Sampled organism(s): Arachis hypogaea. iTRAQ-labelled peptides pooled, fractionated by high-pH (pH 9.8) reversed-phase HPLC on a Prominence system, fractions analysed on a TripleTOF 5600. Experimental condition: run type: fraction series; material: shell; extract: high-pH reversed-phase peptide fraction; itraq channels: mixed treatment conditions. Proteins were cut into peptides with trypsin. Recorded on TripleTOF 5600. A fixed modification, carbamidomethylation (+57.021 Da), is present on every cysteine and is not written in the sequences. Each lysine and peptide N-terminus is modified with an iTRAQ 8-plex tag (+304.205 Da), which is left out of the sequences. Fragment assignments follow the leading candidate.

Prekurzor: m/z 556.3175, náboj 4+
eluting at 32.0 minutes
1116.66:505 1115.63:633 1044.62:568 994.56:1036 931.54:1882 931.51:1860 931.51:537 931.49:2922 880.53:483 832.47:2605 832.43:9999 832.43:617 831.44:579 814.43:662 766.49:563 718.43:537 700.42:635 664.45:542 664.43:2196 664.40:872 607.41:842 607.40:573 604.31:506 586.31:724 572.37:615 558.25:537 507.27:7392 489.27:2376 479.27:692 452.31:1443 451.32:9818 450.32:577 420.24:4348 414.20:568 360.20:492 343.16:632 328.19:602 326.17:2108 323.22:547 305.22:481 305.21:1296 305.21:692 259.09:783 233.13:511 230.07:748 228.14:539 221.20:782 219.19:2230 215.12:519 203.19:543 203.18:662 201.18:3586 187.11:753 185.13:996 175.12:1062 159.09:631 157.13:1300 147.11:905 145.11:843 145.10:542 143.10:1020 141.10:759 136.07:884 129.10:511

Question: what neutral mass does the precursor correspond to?
From (m/z − 1.00728) × 4 we get 2221.241 Da.

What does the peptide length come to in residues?
A total of 16 residues.

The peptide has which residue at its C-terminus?
K, lysine.

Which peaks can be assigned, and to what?
451.32 -> y1 +K | 607.41 -> y3 +GV | 664.43 -> y4 +G | 994.56 -> y7 +NDT | 420.24 -> b1 +D | 507.27 -> b2 +S | 832.43 -> b5 +PLD | 931.51 -> b6 +V | 1115.63 -> b8 +IA | 489.27 -> b2-H2O | 586.31 -> b3-H2O | 814.43 -> b5-H2O | 479.27 -> a2 | 326.17 -> PLD internal | 328.19 -> LDV internal | 343.16 -> IND internal

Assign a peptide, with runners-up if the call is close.
DSPLDVIAINDTGGVK 0.99

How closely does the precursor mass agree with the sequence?
The m/z calculates to 556.3177, so the error is -0.3 ppm.

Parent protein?
Glyceraldehyde-3-phosphate dehydrogenase (F8UX79), residues 94 to 109; it is shared, with other genes numbering 1.

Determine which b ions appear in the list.
b1, b2, b5, b6 and b8.

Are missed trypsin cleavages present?
Missed sites: 0.